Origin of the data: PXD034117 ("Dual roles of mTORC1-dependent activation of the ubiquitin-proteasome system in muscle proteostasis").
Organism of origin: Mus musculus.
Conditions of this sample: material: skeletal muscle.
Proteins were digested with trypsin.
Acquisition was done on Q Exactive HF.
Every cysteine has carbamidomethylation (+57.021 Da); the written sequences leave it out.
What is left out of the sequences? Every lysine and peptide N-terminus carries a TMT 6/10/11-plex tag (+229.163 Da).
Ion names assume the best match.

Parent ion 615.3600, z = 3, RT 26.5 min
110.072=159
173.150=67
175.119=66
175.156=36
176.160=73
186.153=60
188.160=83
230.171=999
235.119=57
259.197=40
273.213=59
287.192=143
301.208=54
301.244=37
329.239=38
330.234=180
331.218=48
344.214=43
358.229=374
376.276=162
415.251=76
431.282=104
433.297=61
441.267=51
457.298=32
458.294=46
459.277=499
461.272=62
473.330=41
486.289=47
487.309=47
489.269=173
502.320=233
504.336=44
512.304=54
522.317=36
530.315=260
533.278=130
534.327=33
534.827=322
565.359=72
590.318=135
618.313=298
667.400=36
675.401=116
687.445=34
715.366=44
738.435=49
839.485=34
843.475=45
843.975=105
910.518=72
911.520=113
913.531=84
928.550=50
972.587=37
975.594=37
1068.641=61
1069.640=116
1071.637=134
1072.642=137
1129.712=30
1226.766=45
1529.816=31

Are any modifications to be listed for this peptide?
No, none.

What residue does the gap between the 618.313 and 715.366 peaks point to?
The spacing comes out at 97.053. That corresponds to proline (P), residue mass 97.053.

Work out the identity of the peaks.
tag ion 230.171, b2 358.229, b4 618.313, a2 330.234, b3 489.269, y1 376.276, b1 287.192, a4 590.318, y4 675.401, y6^2 565.359, a3 461.272, y2-NH3 487.309, y7 1226.766, y2 504.336, b5 715.366, a1 259.197, y6 1129.712

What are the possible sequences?
1. GAMEPPKGNQK (strong)

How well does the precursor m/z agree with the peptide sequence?
The theoretical value, m/z 615.3604, yields a relative error of -0.7 ppm.

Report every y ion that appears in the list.
y1, y2, y4, y6 and y7.

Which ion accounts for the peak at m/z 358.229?
The ion observed at m/z 358.229 is b2. It represents the first 2 residues (GA), charge 1+.

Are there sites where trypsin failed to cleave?
Missed cleavages: 1; C-terminal to K7.